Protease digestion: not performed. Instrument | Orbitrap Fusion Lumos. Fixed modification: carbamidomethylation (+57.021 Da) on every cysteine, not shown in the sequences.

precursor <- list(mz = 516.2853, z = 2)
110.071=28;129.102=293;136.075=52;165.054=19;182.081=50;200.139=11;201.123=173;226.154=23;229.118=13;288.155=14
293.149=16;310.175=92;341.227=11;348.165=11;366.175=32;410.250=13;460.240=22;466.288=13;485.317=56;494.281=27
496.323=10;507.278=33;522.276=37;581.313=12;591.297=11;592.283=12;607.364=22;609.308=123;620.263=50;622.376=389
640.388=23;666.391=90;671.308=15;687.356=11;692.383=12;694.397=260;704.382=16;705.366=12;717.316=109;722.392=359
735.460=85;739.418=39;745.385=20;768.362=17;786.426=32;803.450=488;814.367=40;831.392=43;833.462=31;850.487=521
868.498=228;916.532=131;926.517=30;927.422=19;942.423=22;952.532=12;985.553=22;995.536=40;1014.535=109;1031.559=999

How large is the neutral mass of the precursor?
1030.556 Da, calculated as (m/z − 1.00728) × 2.

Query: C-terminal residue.
Tyrosine, i.e. Y.

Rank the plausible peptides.
1. DIHRSIKY [confident, 99%]

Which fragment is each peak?
110.071	imm(H)
136.075	imm(Y)
182.081	y1
201.123	a2
229.118	b2
293.149	y2-NH3
310.175	y2
348.165	b3-H2O
366.175	b3
485.317	internal RSIK
494.281	a4
507.278	parent-H2O²⁺
522.276	b4
581.313	a5
591.297	b5-H2O
592.283	b5-NH3
609.308	b5
666.391	y5
694.397	a6
704.382	b6-H2O
705.366	b6-NH3
722.392	b6
786.426	y6-NH3
803.450	y6
833.462	b7-NH3
850.487	b7
916.532	y7
1031.559	parent

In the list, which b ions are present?
b2, b3, b4, b5, b6 and b7.

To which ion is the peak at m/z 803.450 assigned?
m/z 803.450 is y6: the last 6 residues (HRSIKY), charge 1+.